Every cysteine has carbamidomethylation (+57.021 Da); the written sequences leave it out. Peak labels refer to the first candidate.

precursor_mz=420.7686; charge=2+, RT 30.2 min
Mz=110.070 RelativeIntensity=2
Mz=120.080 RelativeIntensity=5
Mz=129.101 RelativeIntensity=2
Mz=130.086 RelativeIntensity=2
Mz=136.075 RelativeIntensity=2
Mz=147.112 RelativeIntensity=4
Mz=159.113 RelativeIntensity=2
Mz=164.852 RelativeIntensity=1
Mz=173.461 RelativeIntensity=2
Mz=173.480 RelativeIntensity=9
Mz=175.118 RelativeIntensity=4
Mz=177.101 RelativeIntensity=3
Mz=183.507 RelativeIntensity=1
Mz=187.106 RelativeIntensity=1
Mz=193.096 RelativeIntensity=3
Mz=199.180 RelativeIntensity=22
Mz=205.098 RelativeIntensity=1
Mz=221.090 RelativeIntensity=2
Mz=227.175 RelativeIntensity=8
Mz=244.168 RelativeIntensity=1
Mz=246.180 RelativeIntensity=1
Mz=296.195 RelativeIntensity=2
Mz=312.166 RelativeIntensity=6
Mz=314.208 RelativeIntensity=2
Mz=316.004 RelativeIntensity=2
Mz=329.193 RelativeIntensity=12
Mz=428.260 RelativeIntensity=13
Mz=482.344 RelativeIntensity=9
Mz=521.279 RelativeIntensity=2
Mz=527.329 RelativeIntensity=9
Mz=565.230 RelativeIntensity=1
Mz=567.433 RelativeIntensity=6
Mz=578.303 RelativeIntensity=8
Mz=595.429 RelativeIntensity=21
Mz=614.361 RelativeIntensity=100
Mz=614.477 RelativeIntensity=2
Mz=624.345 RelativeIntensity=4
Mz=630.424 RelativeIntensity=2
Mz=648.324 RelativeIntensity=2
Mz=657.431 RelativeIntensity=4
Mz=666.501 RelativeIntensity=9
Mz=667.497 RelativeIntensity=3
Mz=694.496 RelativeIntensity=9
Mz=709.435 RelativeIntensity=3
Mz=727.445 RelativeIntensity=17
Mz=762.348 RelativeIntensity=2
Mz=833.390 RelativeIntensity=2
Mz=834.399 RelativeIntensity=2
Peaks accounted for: 175.118 [y1]; 329.193 [y3]; 428.260 [y4]; 527.329 [y5]; 614.361 [y6]; 727.445 [y7]; 227.175 [b2]; 314.208 [b3]; 312.166 [y3-NH3]; 709.435 [y7-H2O]; 296.195 [b3-H2O]; 199.180 [a2]; 159.113 [SV-CO internal]; 187.106 [SV internal]
First choice: ILSVVPGR 0.99
Modifications: none
Elemental formula: C38H69N11O10
Mass error: -0.3 ppm
Intensity explained: 60%
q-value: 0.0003
Precursor neutral mass: 839.523 Da

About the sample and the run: The sample material stems from Schizosaccharomyces japonicus. Experimental condition: material: vegetative cells; genotype: Pab2-TurboID fusion; treatment: bait: Pab2-TurboID proximity labeling; extract: streptavidin enrichment of biotinylated proteins. Proteins were proteolysed with trypsin. Which instrument and fragmentation? Orbitrap Fusion and HCD.